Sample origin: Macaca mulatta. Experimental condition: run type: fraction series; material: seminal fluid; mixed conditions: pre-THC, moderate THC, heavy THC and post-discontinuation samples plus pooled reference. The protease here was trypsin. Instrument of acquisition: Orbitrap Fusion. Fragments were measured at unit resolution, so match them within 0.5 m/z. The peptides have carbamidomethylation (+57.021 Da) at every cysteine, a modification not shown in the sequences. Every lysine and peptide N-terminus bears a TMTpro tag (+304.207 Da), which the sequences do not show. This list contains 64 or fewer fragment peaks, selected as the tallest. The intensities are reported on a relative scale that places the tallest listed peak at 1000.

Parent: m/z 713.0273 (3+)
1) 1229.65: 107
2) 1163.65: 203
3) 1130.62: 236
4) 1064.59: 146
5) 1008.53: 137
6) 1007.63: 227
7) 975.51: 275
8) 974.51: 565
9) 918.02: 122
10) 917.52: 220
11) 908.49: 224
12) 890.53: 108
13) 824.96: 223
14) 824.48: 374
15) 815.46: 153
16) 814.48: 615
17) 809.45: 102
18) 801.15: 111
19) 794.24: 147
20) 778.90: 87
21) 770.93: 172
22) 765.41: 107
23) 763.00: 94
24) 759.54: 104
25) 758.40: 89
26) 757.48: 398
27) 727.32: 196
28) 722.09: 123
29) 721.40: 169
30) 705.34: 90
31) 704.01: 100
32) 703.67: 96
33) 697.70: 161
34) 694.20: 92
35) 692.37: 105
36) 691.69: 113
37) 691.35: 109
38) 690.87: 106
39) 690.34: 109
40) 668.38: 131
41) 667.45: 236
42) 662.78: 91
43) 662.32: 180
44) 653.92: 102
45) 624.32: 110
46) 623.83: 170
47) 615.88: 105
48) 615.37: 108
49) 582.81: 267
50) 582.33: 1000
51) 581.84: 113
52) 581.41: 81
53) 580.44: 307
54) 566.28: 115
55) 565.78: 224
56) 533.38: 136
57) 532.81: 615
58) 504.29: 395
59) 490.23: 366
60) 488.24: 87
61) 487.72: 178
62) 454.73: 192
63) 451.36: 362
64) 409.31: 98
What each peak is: y3 +WER at 490.23; y6 +PGL at 757.48; y7 +G at 814.48; y8 +C at 974.51; y8(2+) at 487.72; y10 +GV at 1130.62; y10(2+) at 565.78; y11 +V at 1229.65; y11(2+) at 615.37; b4 at 809.45; b5 +V at 908.49; b6 +V at 1007.63; b6(2+) at 504.29; b7 +G at 1064.59; b7(2+) at 532.81; b8 +V at 1163.65; b8(2+) at 582.33; b9(2+) +C at 662.32; b10(2+) +G at 690.87; b13(2+) +PGL at 824.48; b14(2+) +W at 917.52; b5-H2O at 890.53; y6 13C at 758.40; y7 13C at 815.46; y8 13C at 975.51; b6 13C at 1008.53
Plausible peptides:
1) LACCVVGVCGPGLWER (prob. 99%)
Formula: C86[13C]7H150N24[15N]2O25S3 | Mass error: -0.1 ppm | Backbone bonds with an ion: 9 of 15 | Neutral mass: 2136.060 Da